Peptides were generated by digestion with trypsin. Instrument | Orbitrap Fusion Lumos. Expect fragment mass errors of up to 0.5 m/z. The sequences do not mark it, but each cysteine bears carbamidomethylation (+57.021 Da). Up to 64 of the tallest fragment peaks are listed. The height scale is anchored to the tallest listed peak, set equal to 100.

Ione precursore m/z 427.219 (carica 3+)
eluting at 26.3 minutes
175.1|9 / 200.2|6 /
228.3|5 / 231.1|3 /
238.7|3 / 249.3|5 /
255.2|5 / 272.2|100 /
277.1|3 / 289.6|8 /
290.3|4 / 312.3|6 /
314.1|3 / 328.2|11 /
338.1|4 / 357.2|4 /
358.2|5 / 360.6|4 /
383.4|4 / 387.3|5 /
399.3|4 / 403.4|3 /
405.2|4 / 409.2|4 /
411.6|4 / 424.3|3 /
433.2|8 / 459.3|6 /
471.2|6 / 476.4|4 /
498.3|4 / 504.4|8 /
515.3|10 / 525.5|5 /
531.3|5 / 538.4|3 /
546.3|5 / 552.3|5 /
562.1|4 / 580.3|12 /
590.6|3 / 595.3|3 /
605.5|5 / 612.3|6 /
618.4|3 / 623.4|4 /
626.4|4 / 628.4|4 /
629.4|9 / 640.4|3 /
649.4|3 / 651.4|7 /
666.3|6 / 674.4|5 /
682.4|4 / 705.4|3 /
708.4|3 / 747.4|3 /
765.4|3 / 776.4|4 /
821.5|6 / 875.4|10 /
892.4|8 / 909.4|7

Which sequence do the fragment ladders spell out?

The uncharged mass of the precursor at m/z 427.219 (3+) is 1278.635 Da.

Take water plus a proton (19.018) as the start and read the y series from the C-terminus:
y1 175.1: +156.1 = R
y2 272.2: +97.1 = P
y3 387.3: +115.1 = D
y4 515.3: +128.0 = K/Q
y5 629.4: +114.1 = N
y6 776.4: +147.0 = F
Step from the final y ion to the whole peptide (MH+): 503.2 = a gap that this step does not resolve

b series from the N-terminal end, starting value H+ (1.007):
b2 228.3: +227.3 = possibly A + R, or K/Q + V, or L/I + N (order not shown)
b3 357.2: +128.9 = E
b4 504.4: +147.2 = F
b5 651.4: +147.0 = F
b6 765.4: +114.0 = N

That gives [gap 227.3]EFFN(K/Q)DPR; these steps do not settle the rest.

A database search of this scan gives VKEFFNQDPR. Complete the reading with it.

Gap 227.3 -> VK (227.163)
The whole peptide comes to 1278.636 Da, against 1278.635 measured.

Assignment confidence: almost certain
Fragment annotation:
mz,ion
175.1,y1
200.2,a2
228.3,b2
255.2,y2-NH3
272.2,y2
357.2,b3
387.3,y3
498.3,y4-NH3
504.4,b4
515.3,y4
629.4,y5
651.4,b5
747.4,b6-H2O
765.4,b6
776.4,y6
875.4,b7-H2O